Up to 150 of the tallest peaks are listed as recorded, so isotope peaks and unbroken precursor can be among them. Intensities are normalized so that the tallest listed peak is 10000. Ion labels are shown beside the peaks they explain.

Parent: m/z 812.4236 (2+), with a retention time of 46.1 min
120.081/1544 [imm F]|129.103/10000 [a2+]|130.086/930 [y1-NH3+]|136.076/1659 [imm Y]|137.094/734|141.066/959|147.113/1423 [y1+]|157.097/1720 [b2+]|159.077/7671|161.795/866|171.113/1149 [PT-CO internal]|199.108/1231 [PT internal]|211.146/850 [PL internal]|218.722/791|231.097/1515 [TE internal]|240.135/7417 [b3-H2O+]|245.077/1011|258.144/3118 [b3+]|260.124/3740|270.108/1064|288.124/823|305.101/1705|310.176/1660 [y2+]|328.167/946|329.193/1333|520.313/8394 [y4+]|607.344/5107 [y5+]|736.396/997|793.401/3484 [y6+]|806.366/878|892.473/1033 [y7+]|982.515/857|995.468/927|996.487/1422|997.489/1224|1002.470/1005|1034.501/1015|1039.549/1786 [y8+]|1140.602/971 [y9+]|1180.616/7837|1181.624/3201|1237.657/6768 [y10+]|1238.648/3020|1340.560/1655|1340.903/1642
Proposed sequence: GVTEPTFVE[Carbamidomethyl]SPLYK
Match probability: 75%
Runners-up: anything else, probability 25%
Measured neutral mass: 1622.833 Da

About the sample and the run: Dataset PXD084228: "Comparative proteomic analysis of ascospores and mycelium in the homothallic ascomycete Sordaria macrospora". Sampled organism(s): Sordaria macrospora. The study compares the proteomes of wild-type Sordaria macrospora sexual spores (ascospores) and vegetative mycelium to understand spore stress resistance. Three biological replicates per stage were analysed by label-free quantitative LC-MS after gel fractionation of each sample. Experimental condition: genotype: wild type; medium: SWG medium. Enzymatic digestion was performed using trypsin. MS/MS on Q Exactive HF, fragmentation by HCD.